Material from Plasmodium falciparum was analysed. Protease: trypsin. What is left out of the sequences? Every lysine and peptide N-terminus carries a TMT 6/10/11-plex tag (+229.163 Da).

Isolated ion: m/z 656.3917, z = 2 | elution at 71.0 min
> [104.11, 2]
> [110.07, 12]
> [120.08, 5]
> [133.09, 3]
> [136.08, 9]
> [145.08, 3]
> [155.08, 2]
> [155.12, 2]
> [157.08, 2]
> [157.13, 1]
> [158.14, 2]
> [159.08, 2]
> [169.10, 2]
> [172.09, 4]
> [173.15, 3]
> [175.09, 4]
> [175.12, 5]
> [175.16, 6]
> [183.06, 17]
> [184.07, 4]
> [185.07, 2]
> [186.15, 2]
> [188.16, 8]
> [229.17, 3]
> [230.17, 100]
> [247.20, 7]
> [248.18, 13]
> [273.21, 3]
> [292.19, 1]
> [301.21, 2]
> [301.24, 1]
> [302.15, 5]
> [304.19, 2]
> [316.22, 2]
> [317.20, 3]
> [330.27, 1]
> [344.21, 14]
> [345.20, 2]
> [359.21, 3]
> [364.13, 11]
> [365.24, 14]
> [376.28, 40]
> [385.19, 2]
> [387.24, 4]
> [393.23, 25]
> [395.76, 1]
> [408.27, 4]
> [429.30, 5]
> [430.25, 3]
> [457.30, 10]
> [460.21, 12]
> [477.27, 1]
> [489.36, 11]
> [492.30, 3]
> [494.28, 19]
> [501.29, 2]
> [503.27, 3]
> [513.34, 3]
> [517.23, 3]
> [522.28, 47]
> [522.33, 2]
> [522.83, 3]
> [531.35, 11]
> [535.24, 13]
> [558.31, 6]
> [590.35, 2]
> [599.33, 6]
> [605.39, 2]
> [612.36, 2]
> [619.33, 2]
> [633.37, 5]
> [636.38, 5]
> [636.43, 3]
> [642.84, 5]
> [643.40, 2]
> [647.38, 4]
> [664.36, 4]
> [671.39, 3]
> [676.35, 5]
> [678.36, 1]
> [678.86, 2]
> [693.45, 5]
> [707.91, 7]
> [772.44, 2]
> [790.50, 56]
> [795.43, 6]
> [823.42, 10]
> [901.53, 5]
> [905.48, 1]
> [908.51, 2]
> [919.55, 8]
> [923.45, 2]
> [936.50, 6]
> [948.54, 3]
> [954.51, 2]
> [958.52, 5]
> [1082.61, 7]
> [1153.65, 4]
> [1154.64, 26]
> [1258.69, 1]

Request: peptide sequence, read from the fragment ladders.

The neutral mass calculated from the precursor m/z 656.3917 and charge 2+ is 1310.769 Da.

y series, C-terminal residue first, counted from water plus a proton (19.018):
y1 376.28: +357.26 = K(+229.16)
y2 489.36: +113.08 = L/I
y3 636.43: +147.07 = F
y4 693.45: +57.02 = G
y5 790.50: +97.05 = P
y6 919.55: +129.05 = E
Taking the last y ion from MH+ leaves 392.23 = Y with the terminal +229.16

b ions: N-terminus first, starting mass one proton (1.007):
b1 393.23: +392.22 = Y with the terminal +229.16
b2 522.28: +129.05 = E
b3 619.33: +97.05 = P
b4 676.35: +57.02 = G
b5 823.42: +147.07 = F
b6 936.50: +113.08 = L/I
Beyond the last b ion, up to the whole peptide (MH+, less water): 357.27 = K(+229.16)

Answer: the peptide is YEPGFIK, with calculated mass 1310.764 Da. Note that the steps do not separate L from I.

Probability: 98%
Ion assignments: 120.08 -> imm(F), 136.08 -> imm(Y), 230.17 -> cleaved tag, 302.15 -> internal PGF, 365.24 -> a1, 376.28 -> y1, 387.24 -> y5-NH3^2, 393.23 -> b1, 395.76 -> y5^2, 489.36 -> y2, 494.28 -> a2, 522.28 -> b2, 619.33 -> b3, 636.43 -> y3, 647.38 -> p-H2O^2, 676.35 -> b4, 693.45 -> y4, 790.50 -> y5, 795.43 -> a5, 823.42 -> b5, 901.53 -> y6-H2O, 908.51 -> a6, 919.55 -> y6, 936.50 -> b6